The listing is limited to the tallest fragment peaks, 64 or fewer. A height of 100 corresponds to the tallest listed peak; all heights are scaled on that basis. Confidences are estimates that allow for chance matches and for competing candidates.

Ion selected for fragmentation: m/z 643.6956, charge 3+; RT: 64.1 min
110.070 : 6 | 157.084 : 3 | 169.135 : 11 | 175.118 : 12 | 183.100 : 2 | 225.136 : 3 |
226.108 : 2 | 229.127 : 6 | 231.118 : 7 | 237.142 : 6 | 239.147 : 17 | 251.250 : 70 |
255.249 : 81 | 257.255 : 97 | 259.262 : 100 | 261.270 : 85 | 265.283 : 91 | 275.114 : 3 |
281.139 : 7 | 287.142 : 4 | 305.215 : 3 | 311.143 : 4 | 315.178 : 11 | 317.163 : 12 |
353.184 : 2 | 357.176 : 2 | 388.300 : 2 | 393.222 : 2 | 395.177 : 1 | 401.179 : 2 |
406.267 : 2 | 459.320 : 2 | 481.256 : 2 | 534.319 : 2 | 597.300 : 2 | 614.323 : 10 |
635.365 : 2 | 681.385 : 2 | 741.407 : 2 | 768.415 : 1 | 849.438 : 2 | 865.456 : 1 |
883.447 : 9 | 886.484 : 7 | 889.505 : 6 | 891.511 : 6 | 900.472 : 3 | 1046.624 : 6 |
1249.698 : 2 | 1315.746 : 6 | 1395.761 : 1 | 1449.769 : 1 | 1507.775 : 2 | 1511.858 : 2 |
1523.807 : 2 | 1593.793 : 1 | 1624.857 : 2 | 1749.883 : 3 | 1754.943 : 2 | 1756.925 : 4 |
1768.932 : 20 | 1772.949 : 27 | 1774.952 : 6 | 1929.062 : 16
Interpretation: (+304.21)-TQFSDK(+304.21)PVQDR
Conf.: very likely
Could also be: nothing close
Modifications: a TMTpro tag on the N-terminus and a TMTpro tag on K6
Explained intensity: 10%
Cleavages seen: 8 of 10
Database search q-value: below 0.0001
Neutral mass: 1928.065 Da
Ion assignments: 175.118 is y1, 305.215 is tag ion, 401.179 is y3-NH3, 534.319 is b2, 597.300 is y5-NH3, 614.323 is y5, 681.385 is b3, 768.415 is b4, 883.447 is b5, 1046.624 is y6, 1315.746 is b6, 1395.761 is y9, 1511.858 is b8, 1523.807 is y10, 1754.943 is b10, 1929.062 is parent

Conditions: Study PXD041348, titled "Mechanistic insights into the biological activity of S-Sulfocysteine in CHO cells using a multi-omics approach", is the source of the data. The sample material stems from Cricetulus griseus. Recorded for this sample: run type: fraction series; strain: CHO-K1 GS; material: cells; extract: tryptic peptides, high pH reversed-phase fraction; fraction: fraction 3. The protease here was trypsin. Instrument of acquisition: timsTOF Pro.